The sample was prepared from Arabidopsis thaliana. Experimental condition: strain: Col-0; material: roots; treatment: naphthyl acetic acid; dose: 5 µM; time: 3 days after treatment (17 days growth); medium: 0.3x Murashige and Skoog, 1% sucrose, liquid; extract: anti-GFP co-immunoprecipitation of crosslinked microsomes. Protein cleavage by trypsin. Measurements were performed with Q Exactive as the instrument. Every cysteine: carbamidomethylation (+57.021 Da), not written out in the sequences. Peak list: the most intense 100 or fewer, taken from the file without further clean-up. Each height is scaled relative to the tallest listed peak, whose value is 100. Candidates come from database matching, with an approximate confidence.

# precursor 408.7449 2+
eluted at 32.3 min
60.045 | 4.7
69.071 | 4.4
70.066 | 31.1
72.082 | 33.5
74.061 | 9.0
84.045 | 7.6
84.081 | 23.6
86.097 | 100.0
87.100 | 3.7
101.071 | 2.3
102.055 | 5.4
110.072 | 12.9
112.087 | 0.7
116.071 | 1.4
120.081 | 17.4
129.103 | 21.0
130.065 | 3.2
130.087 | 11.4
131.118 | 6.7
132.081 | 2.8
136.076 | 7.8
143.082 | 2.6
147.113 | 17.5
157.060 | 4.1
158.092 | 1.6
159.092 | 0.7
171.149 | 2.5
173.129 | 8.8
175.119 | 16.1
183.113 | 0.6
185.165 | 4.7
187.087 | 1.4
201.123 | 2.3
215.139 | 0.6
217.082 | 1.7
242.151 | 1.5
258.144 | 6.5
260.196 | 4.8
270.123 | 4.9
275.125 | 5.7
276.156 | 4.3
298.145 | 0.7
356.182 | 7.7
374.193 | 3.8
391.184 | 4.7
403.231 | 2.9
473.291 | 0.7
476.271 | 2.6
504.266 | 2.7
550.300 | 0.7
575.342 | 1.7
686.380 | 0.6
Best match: KALIDEK (prob. 0.75) or none of these (prob. 0.25)
Observed mass: 815.475 Da
Ion assignments: 84.045 immonium E-H2O, 84.081 immonium K-NH3, 86.097 immonium L/I, 87.100 immonium L/I iso1, 102.055 immonium E, 129.103 y1-H2O, 130.087 y1-NH3, 147.113 y1, 183.113 b2-NH3, 258.144 y2-H2O, 276.156 y2, 391.184 y3, 504.266 y4